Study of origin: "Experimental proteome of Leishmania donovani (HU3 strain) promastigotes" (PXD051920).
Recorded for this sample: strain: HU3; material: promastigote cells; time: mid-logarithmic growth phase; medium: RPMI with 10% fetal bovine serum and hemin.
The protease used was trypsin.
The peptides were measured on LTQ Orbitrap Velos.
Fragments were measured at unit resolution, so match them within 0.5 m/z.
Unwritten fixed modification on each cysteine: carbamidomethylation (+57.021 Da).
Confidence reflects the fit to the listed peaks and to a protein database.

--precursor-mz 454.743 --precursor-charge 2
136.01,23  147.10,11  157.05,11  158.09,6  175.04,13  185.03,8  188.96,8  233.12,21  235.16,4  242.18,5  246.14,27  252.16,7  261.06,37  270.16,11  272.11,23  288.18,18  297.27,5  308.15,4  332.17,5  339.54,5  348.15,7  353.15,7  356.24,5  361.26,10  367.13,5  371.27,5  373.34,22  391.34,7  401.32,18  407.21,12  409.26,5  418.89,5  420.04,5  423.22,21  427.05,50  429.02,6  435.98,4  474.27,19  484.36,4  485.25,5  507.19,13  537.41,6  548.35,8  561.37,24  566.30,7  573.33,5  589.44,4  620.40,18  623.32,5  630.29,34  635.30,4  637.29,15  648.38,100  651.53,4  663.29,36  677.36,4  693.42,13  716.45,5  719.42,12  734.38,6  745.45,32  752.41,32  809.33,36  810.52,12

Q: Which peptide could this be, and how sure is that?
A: VGDYIDVK
Confidence in the match: 99%

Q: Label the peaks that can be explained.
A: imm. Y = 136.01, y(1) = 147.10, b(2) = 157.05, y(2) = 246.14, b(3) = 272.11, y(3) = 361.26, a(4) = 407.21, y(4) = 474.27, b(5) = 548.35, y(5)-NH3 = 620.40, a(6) = 635.30, y(5) = 637.29, b(6) = 663.29, y(6) = 752.41, y(7) = 809.33, y(7) isotope = 810.52

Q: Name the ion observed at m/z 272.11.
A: m/z 272.11 corresponds to b(3), i.e. the first 3 residues (VGD), charge 1+.

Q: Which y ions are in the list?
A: y1, y2, y3, y4, y5, y6 and y7.